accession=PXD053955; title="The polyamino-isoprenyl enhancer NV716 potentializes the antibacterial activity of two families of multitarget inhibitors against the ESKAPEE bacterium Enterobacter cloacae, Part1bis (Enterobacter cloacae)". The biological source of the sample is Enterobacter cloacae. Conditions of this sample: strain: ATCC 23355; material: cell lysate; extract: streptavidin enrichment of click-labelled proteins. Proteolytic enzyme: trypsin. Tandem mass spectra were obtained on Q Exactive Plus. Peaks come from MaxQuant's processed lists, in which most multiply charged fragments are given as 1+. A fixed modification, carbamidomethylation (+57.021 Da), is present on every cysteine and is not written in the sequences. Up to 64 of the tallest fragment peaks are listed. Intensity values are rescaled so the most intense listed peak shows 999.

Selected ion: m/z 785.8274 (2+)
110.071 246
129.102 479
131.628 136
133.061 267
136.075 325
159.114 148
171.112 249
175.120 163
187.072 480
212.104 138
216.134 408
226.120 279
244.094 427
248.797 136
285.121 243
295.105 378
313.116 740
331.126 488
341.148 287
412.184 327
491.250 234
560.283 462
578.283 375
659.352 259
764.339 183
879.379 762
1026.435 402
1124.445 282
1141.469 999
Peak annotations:
y1 133.061
b2 187.072
int. SK 216.134
b3 244.094
b4-H2O 313.116
b4 331.126
b5-H2O 412.184
y4 491.250
y5 578.283
y7 764.339
y8 879.379
y9 1026.435
y10-NH3 1124.445
y10 1141.469
Top candidate: ADGSVDFDDASKTEN
Chance of being right: 99%
Molecular formula: C63H95N17O30; Calculated monoisotopic mass: 1569.6431 Da; Bonds covered: 10 of 14; Termini: one end was not made by the enzyme; Order taken from the database: A1-D2, D9-A10, K12-E14